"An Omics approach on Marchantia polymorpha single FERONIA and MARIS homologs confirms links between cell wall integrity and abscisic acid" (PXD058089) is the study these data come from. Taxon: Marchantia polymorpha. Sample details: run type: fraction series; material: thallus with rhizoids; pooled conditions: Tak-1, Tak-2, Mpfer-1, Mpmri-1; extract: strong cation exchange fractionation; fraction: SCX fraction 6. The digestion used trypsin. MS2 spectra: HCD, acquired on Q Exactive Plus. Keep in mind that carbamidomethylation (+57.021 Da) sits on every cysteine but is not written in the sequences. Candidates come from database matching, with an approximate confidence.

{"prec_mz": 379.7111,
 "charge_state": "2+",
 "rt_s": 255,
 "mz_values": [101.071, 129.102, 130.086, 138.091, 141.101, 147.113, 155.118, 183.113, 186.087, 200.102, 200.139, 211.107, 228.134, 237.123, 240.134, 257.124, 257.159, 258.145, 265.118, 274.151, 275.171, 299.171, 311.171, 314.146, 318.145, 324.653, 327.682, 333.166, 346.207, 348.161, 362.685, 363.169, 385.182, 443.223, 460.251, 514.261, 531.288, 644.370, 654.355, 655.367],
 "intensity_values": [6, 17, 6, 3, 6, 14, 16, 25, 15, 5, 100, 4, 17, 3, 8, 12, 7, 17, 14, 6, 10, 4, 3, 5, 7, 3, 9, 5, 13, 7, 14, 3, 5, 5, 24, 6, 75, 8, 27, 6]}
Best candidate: NLANAQK
Certainty: 99%
Mods: none; Precursor error: -0.8 ppm; Backbone bonds with an ion: 6 of 6; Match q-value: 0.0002; Protein match: Uncharacterized protein (AXG93_2294s1090, A0A176WFB3); Neutral mass: 757.408 Da
Ions assigned:
m/z 147.113: y1 +K
m/z 275.171: y2 +Q
m/z 346.207: y3 +A
m/z 460.251: y4 +N
m/z 531.288: y5 +A
m/z 644.370: y6 +L
m/z 228.134: b2 +NL
m/z 299.171: b3 +A
m/z 129.102: y1-18
m/z 130.086: y1-17
m/z 257.159: y2-18
m/z 258.145: y2-17
m/z 443.223: y4-17
m/z 514.261: y5-17
m/z 211.107: b2-17
m/z 200.139: a2
m/z 186.087: int(AN)
m/z 200.102: int(AQ)
m/z 257.124: int(ANA)
m/z 314.146: int(NAQ)
m/z 385.182: int(ANAQ)
m/z 101.071: Q immonium